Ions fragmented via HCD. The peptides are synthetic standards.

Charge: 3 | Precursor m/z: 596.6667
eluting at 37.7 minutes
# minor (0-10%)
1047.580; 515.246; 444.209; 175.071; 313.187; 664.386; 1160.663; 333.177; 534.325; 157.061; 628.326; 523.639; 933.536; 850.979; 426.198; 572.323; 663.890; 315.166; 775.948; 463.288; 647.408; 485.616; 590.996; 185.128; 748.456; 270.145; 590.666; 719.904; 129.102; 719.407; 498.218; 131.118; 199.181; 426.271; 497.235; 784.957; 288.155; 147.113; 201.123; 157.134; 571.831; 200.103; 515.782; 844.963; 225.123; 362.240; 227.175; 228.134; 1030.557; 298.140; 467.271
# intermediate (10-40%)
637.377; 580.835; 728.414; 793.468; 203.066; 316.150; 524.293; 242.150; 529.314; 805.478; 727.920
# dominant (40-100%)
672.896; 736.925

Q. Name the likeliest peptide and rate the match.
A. SDLQAIINQGTLATSKK
Posterior probability: 99%
Lower-ranked matches: none close

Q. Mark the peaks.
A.
- y1, 147.113
- y3, 362.240
- y4, 463.288
- y5, 534.325
- y6, 647.408
- y7, 748.456
- y8, 805.478
- y9, 933.536
- y9(2+), 467.271
- y10, 1047.580
- y10(2+), 524.293
- y11, 1160.663
- y11(2+), 580.835
- y12(2+), 637.377
- y13(2+), 672.896
- y14(2+), 736.925
- y15(2+), 793.468
- y15(3+), 529.314
- y16(2+), 850.979
- b2, 203.066
- b3, 316.150
- b4, 444.209
- b5, 515.246
- b6, 628.326
- y1-H2O, 129.102
- y10-NH3, 1030.557
- y10-NH3(2+), 515.782
- y11-H2O(2+), 571.831
- y11-NH3(2+), 572.323
- y13-H2O(2+), 663.890
- y13-NH3(2+), 664.386
- y14-H2O(2+), 727.920
- y14-NH3(2+), 728.414
- y15-NH3(2+), 784.957
- b3-H2O, 298.140
- b4-H2O, 426.198
- b5-H2O, 497.235
- b5-NH3, 498.218
- a2, 175.071
- a3, 288.155
- p-H2O(3+), 590.666
- p-NH3(3+), 590.996
- internal-AI-CO, 157.134
- internal-AI, 185.128
- internal-II-CO, 199.181
- internal-QA, 200.103
- internal-II, 227.175
- internal-IN, 228.134
- internal-LQ, 242.150
- internal-LQA, 313.187
- internal-LQAI, 426.271